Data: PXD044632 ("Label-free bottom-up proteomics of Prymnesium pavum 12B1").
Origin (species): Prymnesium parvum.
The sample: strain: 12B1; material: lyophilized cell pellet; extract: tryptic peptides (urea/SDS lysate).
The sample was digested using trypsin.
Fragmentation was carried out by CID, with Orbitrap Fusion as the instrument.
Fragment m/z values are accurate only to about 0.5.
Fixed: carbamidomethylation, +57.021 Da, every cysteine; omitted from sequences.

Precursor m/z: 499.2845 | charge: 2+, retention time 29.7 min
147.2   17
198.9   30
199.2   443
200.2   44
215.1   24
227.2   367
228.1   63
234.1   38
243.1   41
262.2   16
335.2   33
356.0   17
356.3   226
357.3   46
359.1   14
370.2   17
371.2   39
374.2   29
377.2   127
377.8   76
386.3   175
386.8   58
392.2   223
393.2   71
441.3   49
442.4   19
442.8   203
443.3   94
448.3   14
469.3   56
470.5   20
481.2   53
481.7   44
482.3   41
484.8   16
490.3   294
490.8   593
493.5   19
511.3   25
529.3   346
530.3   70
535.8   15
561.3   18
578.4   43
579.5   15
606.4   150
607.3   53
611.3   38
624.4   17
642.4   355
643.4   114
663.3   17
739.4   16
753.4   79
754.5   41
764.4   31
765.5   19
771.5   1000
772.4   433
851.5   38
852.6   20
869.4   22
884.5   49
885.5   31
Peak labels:
147.2	y1
234.1	y2
335.2	y3
392.2	y4
529.3	y5
642.4	y6
771.5	y7
386.3	y7²⁺
884.5	y8
442.8	y8²⁺
227.2	b2
356.3	b3
469.3	b4
606.4	b5
764.4	b7
851.5	b8
374.2	y4-H2O
511.3	y5-H2O
753.4	y7-H2O
377.2	y7-H2O²⁺
199.2	a2
441.3	a4
578.4	a5
490.3	precursor-H2O²⁺
357.3	b3 M+1
393.2	y4 M+1
470.5	b4 M+1
530.3	y5 M+1
607.3	b5 M+1
643.4	y6 M+1
765.5	b7 M+1
772.4	y7 M+1
852.6	b8 M+1
885.5	y8 M+1
Plausible peptides:
  LLEIHGTSK (0.99)
Mods: none | Formula: C44H76N12O14 | Calculated monoisotopic mass: 996.5604 Da | Precursor mass error: -6.0 ppm | Matched intensity: 77% | Bond coverage: 8 of 8 | Order taken from the database: none